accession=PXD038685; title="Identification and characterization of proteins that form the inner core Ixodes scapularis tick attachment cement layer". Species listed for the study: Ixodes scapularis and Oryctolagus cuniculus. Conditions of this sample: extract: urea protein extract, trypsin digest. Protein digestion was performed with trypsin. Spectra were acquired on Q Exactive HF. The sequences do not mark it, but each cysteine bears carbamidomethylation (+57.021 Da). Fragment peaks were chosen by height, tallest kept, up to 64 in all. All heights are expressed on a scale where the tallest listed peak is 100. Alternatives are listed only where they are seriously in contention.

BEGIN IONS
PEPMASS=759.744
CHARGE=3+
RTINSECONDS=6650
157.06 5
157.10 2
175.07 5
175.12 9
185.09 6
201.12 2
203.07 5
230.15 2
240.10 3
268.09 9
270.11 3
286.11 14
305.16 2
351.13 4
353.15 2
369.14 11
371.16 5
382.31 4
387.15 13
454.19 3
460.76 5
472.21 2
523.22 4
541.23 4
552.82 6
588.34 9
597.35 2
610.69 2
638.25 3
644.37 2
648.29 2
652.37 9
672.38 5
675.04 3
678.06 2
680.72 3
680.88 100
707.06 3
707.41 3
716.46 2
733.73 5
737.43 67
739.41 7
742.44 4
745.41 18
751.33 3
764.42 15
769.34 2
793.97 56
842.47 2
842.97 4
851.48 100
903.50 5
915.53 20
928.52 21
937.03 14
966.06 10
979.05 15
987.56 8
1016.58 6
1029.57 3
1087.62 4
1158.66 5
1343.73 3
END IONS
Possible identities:
1) DSTTK(+43.01)DLLGQAAIRPLTMFR, very likely
Modified residues: carbamylation on K5 | Calculated mass: 2276.1947 Da | Explained intensity: 74% | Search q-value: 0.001 | Precursor neutral mass: 2276.210 Da | Stretches of unproven order: D1-S2, A12-I13, P15-F19
Peak identities: 680.88 is y12²⁺, 851.48 is y15²⁺, 737.43 is y13²⁺, 793.97 is y14²⁺, 928.52 is y16-NH3²⁺, 764.42 is y6, 979.05 is y17-NH3²⁺, 286.11 is b3-H2O, 937.03 is y16²⁺, 387.15 is b4-H2O, 588.34 is y10²⁺, 175.12 is y1, 652.37 is y11²⁺, 987.56 is y17²⁺, 1016.58 is y8-NH3, 552.82 is y9²⁺, 175.07 is a2, 460.76 is y7²⁺, 903.50 is y7-NH3, 203.07 is b2, 1158.66 is y10-NH3, 1087.62 is y9-NH3, 842.97 is y15-NH3²⁺, 1029.57 is y18-NH3²⁺, 1343.73 is y12-NH3, 842.47 is y15-H2O²⁺, 305.16 is y2-NH3